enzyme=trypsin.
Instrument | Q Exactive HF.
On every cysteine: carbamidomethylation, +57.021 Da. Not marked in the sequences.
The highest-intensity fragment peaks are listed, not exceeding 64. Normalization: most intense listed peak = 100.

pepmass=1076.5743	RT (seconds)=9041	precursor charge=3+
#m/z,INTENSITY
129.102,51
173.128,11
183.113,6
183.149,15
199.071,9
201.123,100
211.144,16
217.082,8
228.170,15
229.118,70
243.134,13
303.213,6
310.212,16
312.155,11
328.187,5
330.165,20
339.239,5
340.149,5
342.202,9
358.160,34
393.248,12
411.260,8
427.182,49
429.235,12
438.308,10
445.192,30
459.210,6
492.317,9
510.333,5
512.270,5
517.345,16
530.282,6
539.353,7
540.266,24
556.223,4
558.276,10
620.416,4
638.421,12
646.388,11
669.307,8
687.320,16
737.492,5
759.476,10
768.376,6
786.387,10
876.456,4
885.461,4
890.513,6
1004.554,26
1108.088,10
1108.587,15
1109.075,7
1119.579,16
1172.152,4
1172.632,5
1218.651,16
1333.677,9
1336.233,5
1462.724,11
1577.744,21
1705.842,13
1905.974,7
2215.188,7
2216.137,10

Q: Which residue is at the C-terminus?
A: K, lysine.

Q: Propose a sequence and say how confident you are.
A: DLESIEVVKPIVTVKDEDVDNMLETLRK
Chance of being right: 99%

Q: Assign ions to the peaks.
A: 129.10 -> y(1)-H2O; 183.15 -> internal-PI-CO; 199.07 -> internal-ES-H2O; 201.12 -> a(2); 211.14 -> internal-PI; 217.08 -> internal-ES; 228.17 -> internal-VK; 229.12 -> b(2); 243.13 -> internal-LE; 303.21 -> y(2); 310.21 -> internal-PIV; 328.19 -> internal-EVV; 330.17 -> a(3); 339.24 -> internal-KPI; 340.15 -> b(3)-H2O; 342.20 -> internal-IEV; 358.16 -> b(3); 411.26 -> internal-PIVT; 427.18 -> b(4)-H2O; 429.24 -> internal-SIEV; 438.31 -> internal-VKPI; 445.19 -> b(4); 459.21 -> internal-ESIE; 517.35 -> y(4); 530.28 -> a(5); 540.27 -> b(5)-H2O; 558.28 -> b(5); 638.42 -> internal-PIVTVK; 646.39 -> y(5); 669.31 -> b(6)-H2O; 687.32 -> b(6); 759.48 -> y(6); 768.38 -> b(7)-H2O; 786.39 -> b(7); 885.46 -> b(8); 890.51 -> y(7); 1004.55 -> y(8); 1108.09 -> y(19)^2+; 1108.59 -> y(19)^2+ isotope; 1119.58 -> y(9); 1218.65 -> y(10); 1333.68 -> y(11); 1462.72 -> y(12); 1577.74 -> y(13); 1705.84 -> y(14); 1905.97 -> y(16)

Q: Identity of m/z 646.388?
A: m/z 646.388 = y(5); the last 5 residues (ETLRK), charge 1+.

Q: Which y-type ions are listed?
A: y2, y4, y5, y6, y7, y8, y9, y10, y11, y12, y13, y14, y16 and y19.

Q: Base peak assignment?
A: The ion at m/z 201.123 is a(2), corresponding to the first 2 residues (DL), charge 1+, minus CO.

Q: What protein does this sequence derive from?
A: Trigger factor (tig, B4EU52, Proteus mirabilis), residues 119 to 146.